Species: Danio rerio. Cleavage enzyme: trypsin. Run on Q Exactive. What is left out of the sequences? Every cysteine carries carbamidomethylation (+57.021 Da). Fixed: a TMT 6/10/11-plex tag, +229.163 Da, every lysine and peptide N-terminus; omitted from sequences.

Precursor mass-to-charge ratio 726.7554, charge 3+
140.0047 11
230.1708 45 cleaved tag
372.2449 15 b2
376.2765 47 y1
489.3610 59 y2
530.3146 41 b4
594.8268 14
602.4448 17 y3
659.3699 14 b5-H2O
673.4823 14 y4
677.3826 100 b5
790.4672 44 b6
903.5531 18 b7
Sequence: AAASFILSNEGNTALLK - 99%
PTMs: only the fixed ones
Theoretical neutral mass: 2177.2462 Da
Bond coverage: 9 of 16
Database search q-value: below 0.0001
Taxon: Danio rerio
Neutral mass: 2177.244 Da